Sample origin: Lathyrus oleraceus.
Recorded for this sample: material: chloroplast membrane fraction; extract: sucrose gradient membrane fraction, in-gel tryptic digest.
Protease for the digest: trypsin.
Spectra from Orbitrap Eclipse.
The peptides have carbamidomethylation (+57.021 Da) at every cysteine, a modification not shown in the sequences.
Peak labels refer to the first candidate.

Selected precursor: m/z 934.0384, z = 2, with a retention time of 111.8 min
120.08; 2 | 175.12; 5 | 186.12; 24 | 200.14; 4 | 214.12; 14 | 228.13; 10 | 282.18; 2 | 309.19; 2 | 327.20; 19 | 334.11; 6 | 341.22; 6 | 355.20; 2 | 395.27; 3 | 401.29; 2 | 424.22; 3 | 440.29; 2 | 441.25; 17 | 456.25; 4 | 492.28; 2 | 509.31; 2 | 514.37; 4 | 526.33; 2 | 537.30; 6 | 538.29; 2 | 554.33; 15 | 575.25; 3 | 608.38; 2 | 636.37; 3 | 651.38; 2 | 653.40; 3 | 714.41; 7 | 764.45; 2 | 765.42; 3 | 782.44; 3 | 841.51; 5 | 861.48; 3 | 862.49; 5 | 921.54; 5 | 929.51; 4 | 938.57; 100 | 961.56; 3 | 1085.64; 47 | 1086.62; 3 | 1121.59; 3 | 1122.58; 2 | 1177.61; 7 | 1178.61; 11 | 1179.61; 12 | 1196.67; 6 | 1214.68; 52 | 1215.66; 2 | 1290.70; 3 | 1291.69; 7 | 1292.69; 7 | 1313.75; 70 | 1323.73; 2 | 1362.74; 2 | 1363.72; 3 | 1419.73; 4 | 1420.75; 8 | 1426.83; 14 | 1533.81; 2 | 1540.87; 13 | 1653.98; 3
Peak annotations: 175.12 [y1] | 401.29 [y3] | 514.37 [y4] | 841.51 [y7] | 938.57 [y8] | 1085.64 [y9] | 1214.68 [y10] | 1313.75 [y11] | 1426.83 [y12] | 1540.87 [y13] | 214.12 [b2] | 327.20 [b3] | 441.25 [b4] | 554.33 [b5] | 653.40 [b6] | 782.44 [b7] | 929.51 [b8] | 921.54 [y8-17] | 1196.67 [y10-18] | 309.19 [b3-18] | 424.22 [b4-17] | 537.30 [b5-17] | 636.37 [b6-17] | 765.42 [b7-17] | 186.12 [a2] | 526.33 [a5] | 200.14 [int. LN-28] | 228.13 [int. LN] | 341.22 [int. LNI] | 440.29 [int. VLNI] | 456.25 [int. NIVE] | 538.29 [int. PPTEI] | 651.38 [int. PPTEII] | 120.08 [F immonium]
Best match: NVLNIVEFPPTEIILR
P(correct): 0.99
PTMs: none
Formula: C87H143N21O24
Precursor mass error: +0.4 ppm
Backbone bonds with an ion: 11 of 15
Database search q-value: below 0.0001
Neutral mass: 1866.062 Da